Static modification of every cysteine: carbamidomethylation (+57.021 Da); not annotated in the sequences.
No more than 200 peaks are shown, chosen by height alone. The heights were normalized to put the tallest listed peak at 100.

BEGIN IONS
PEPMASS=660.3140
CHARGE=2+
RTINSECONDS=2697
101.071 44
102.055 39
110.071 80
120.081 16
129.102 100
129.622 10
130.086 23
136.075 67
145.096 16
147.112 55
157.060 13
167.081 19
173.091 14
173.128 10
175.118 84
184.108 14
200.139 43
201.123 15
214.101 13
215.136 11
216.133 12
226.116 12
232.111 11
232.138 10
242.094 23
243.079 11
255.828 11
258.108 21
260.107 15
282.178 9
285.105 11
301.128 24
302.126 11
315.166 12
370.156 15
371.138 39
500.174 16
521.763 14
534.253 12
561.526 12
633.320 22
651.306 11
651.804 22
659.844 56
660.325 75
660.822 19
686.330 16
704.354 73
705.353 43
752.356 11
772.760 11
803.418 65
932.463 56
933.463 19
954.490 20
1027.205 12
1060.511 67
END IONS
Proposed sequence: QMQEVAVETER
Confidence: firm
Other possibilities: nothing close
Modified residues: none | Chemical formula: C53H90N16O21S | Theoretical neutral mass: 1318.6187 Da | Mass error: -4.0 ppm | Explained intensity: 46% | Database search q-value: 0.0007 | Residues the ladder does not order: Q1-M2, E8-E10
Fragment annotation: a1 (101.071) | imm. E (102.055) | y1 (175.118) | a2 (232.111) | b2-H2O (242.094) | b2-NH3 (243.079) | internal-QE (258.108) | b2 (260.107) | b3-H2O (370.156) | b3-NH3 (371.138) | b4-NH3 (500.174) | y9-H2O++ (521.763) | y4 (534.253) | y5 (633.320) | parent-H2O++ (651.306) | parent-NH3++ (651.804) | y6 (704.354) | y6 M+1 (705.353) | y7 (803.418) | y8 (932.463) | y8 M+1 (933.463) | y9 (1060.511)

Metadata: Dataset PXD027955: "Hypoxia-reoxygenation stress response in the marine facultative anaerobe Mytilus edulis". organism=Mytilus edulis. Sample details: material: digestive gland mitochondria; extract: phosphoprotein enrichment; treatment: normoxic control. Protein cleavage by trypsin. Instrument | Q Exactive.